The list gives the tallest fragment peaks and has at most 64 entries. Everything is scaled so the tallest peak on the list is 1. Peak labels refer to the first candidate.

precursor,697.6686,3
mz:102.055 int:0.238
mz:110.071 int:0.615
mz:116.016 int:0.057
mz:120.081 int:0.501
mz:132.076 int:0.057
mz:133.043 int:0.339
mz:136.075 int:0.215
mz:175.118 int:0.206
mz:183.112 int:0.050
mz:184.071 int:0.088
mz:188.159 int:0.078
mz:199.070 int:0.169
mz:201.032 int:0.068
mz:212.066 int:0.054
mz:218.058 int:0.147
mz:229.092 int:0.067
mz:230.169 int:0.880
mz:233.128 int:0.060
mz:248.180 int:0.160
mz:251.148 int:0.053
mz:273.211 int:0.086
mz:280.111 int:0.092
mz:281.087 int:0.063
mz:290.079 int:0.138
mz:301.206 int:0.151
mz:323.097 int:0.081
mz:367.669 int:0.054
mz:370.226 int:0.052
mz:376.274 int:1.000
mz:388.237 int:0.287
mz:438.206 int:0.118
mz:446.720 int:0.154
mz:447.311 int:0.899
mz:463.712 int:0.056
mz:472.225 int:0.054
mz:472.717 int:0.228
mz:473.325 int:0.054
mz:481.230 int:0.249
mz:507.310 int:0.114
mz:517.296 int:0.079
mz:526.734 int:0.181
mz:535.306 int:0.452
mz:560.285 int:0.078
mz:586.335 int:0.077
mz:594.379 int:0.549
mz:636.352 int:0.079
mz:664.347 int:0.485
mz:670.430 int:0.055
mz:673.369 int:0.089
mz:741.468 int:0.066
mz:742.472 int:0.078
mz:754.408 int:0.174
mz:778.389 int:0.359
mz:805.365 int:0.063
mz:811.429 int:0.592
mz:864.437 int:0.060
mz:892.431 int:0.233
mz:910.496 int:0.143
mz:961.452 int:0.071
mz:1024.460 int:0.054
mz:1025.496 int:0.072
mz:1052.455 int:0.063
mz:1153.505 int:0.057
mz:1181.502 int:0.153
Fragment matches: 376.274: y(1)+ +K[TMT6plex] | 447.311: y(2)+ +A | 594.379: y(3)+ +F | 754.408: y(4)+ +C[Carbamidomethyl] | 811.429: y(5)+ +G | 910.496: y(6)+ +V | 301.206: b(1)+ +[TMT6plex]-A | 388.237: b(2)+ +S | 535.306: b(3)+ +F | 664.347: b(4)+ +E | 778.389: b(5)+ +N | 892.431: b(6)+ +N | 1052.455: b(7)+ +C[Carbamidomethyl] | 1181.502: b(8)+ +E | 370.226: b(2)-H2O+ | 517.296: b(3)-H2O+ | 273.211: a(1)+ | 507.310: a(3)+ | 636.352: a(4)+ | 864.437: a(6)+ | 1024.460: a(7)+ | 1153.505: a(8)+ | 218.058: int GC[Carbamidomethyl] | 229.092: int NN | 290.079: int C[Carbamidomethyl]E | 102.055: Imm-E | 120.081: Imm-F | 133.043: Imm-C(cam) | 230.169: cleaved tag
Peptide: [TMT6plex]-ASFENNC[Carbamidomethyl]EVGC[Carbamidomethyl]FAK[TMT6plex] (confidence 0.99)
Modifications: a TMT 6/10/11-plex tag on the N-terminus, carbamidomethylation on C7, carbamidomethylation on C11 and a TMT 6/10/11-plex tag on K14
Elemental formula: C84[13C]8H141N21[15N]2O28S2
Calculated mass: 2089.9967 Da
Matched intensity: 68%
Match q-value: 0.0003
Protein match: Eukaryotic translation initiation factor 6 (Eif6, O55135)
Precursor neutral mass: 2089.984 Da

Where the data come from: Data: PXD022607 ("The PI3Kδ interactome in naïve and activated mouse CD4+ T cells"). Sample: Mus musculus. The enzyme used for digestion was trypsin. Mass spectrometer Q Exactive Plus, fragmentation HCD.